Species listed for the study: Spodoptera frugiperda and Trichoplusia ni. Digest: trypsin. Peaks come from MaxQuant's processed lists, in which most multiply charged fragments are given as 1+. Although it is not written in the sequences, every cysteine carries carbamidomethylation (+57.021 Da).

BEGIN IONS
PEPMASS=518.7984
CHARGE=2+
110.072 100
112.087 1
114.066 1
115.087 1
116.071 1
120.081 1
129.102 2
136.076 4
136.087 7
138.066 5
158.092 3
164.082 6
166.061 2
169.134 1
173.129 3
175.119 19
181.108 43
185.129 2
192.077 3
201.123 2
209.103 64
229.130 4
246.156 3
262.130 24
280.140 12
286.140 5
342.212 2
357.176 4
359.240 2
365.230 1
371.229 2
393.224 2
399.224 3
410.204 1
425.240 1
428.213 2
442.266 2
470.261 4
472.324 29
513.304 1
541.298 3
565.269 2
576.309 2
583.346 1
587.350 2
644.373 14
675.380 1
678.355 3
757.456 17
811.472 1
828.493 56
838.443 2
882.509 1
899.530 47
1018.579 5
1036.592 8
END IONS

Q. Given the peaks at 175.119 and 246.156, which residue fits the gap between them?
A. A difference of 71.037 is observed; it matches alanine (A), residue mass 71.037.

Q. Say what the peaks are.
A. 110.072 = imm H | 112.087 = imm R-17 | 158.092 = y1-17 | 175.119 = y1 | 181.108 = a2 | 185.129 = internal AL | 209.103 = b2 | 229.130 = y2-17 | 246.156 = y2 | 262.130 = b3-18 | 280.140 = b3 | 286.140 = internal LGD | 342.212 = y3-17 | 357.176 = internal ALGD | 359.240 = y3 | 365.230 = a4 | 393.224 = b4 | 399.224 = internal LGDL | 472.324 = y4 | 565.269 = b6 | 587.350 = y5 | 644.373 = y6 | 678.355 = b7 | 757.456 = y7 | 811.472 = y8-17 | 828.493 = y8 | 882.509 = y9-17 | 899.530 = y9 | 1036.592 = precursor

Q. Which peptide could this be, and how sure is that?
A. HAALGDLIAR
Est. probability: 99%
Close rivals: none found

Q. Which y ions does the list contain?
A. y1, y2, y3, y4, y5, y6, y7, y8 and y9.

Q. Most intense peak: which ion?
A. Ion imm H is the peak at m/z 110.072: the immonium ion of histidine.